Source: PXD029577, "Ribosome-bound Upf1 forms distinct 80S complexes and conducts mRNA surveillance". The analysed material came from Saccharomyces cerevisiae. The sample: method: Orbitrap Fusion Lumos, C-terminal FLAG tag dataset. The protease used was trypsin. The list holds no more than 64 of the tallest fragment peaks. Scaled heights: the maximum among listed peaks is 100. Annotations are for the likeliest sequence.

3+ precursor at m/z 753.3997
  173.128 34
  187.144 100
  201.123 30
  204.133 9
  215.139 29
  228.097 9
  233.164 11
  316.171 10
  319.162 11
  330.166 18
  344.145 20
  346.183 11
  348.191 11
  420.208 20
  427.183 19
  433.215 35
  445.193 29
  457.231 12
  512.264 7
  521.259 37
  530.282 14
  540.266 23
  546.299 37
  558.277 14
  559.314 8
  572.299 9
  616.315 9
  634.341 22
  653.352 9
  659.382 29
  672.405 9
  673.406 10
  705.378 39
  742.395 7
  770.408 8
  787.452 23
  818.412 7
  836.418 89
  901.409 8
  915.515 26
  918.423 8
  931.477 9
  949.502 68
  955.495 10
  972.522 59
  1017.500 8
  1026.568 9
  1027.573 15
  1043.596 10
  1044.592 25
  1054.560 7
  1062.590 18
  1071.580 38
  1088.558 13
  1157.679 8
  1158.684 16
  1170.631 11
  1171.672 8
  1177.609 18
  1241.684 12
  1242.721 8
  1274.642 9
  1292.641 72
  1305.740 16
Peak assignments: y3 346.183, y4 433.215, y5 546.299, y6 659.382, y7 787.452, y8 915.515, y9 972.522, y10 1071.580, y12 1241.684, b6 572.299, b9 918.423, b10 1017.500, b11 1088.558, y7-NH3 770.408, y9-NH3 955.495, y10-NH3 1054.560, b3-H2O 228.097, b9-NH3 901.409
ID: GSTLNVSQMVAVVGQQIISGNR, 99%
Modified residues: none; Elemental formula: C94H164N30O32S; Error: -3.4 ppm; Cleavages seen: 12 of 21; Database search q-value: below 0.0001; Protein match: DNA-directed RNA polymerase III subunit RPC1 (RPO31, P04051); Residues: 801-822; Taxon: Saccharomyces cerevisiae; Measured neutral mass: 2257.177 Da; Residues the ladder does not order: G1-V6, S7-M9, G20-R22